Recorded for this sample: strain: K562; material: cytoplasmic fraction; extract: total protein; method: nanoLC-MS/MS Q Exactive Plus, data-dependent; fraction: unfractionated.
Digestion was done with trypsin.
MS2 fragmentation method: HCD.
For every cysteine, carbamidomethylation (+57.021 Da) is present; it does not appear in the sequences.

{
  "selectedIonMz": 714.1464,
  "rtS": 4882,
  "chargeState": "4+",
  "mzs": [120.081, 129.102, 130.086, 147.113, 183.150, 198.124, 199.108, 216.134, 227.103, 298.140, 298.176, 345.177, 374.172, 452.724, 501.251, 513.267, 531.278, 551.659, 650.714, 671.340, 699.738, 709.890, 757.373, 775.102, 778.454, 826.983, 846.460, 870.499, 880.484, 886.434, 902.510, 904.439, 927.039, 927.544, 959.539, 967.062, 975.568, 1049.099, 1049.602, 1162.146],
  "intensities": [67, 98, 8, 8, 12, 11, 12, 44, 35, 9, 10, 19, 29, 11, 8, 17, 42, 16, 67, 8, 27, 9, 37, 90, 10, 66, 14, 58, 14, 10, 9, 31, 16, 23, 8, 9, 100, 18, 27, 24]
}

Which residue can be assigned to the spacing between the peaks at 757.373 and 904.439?
The peaks are 147.066 apart, matching phenylalanine (F) with residue mass 147.068.

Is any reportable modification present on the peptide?
Nope.

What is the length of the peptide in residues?
It contains 25 residues.

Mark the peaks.
immonium F = 120.08, y1-H2O = 129.10, y1-NH3 = 130.09, y1 = 147.11, b2-H2O = 198.12, b2-NH3 = 199.11, b2 = 216.13, internal PE = 227.10, internal PLS = 298.18, b3 = 345.18, internal PEF = 374.17, b8++ = 452.72, b9++ = 501.25, b5-H2O = 513.27, b5 = 531.28, y14+++ = 551.66, y17+++ = 650.71, internal PEFPLS = 671.34, y18+++ = 699.74, p-NH3++++ = 709.89, b7 = 757.37, y20+++ = 775.10, y13++ = 778.45, y14++ = 826.98, y7 = 846.46, y15++ = 870.50, b8-H2O = 886.43, b8 = 904.44, y16++ = 927.04, y16++ 13C = 927.54, y8 = 959.54, y17-NH3++ = 967.06, y17++ = 975.57, y18++ = 1049.10, y18++ 13C = 1049.60, y20++ = 1162.15

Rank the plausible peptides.
  SKESVPEFPLSPPKKKDLSLEEIQK | 0.99

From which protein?
Stathmin (STMN1, P16949), residues 28 to 52.

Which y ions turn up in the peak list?
y1, y7, y8, y13, y14, y15, y16, y17, y18 and y20.

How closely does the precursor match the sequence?
Error in ppm: +1.0 (calculated m/z 714.1457).

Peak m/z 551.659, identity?
The ion y14+++ accounts for m/z 551.659: the last 14 residues (PPKKKDLSLEEIQK), charge 3+.